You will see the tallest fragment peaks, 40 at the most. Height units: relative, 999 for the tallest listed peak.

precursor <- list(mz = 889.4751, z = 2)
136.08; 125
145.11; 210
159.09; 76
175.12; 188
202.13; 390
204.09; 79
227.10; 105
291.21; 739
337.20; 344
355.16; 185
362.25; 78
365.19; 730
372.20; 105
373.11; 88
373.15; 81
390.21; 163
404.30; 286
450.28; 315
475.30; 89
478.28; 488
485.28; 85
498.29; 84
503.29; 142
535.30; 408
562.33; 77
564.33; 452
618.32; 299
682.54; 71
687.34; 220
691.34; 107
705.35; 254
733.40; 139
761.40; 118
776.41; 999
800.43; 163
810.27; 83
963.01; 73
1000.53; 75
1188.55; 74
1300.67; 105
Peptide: [iTRAQ4plex]-GYLGPEQLPDC[Carbamidomethyl]LK[iTRAQ4plex]
Reliability: 99%
Also possible: none
Mods: an iTRAQ 4-plex tag on the N-terminus, carbamidomethylation on C11 and an iTRAQ 4-plex tag on K13
Explained intensity: 71%
Bond coverage: 9 of 12
Protein's organism: Mus musculus
Precursor neutral mass: 1776.936 Da
Annotation:
136.08; 125 imm(Y)
145.11; 210 cleaved tag
159.09; 76 ?
175.12; 188 ?
202.13; 390 b1
204.09; 79 ?
227.10; 105 int PE
291.21; 739 y1
337.20; 344 a2
355.16; 185 int PEQ
362.25; 78 ?
365.19; 730 b2
372.20; 105 ?
373.11; 88 int PDC[Carbamidomethyl]
373.15; 81 ?
390.21; 163 ?
404.30; 286 y2
450.28; 315 a3
475.30; 89 ?
478.28; 488 b3
485.28; 85 ?
498.29; 84 ?
503.29; 142 ?
535.30; 408 b4
562.33; 77 ?
564.33; 452 y3
618.32; 299 ?
682.54; 71 ?
687.34; 220 ?
691.34; 107 ?
705.35; 254 ?
733.40; 139 a6
761.40; 118 b6
776.41; 999 y5
800.43; 163 ?
810.27; 83 ?
963.01; 73 ?
1000.53; 75 y7-NH3
1188.55; 74 ?
1300.67; 105 y10

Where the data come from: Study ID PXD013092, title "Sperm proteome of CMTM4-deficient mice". Organism(s): Mus musculus. Recorded for this sample: material: sperm; itraq mix: Cmtm4 knockout and wild type. The digestion used trypsin. Which instrument? Q Exactive.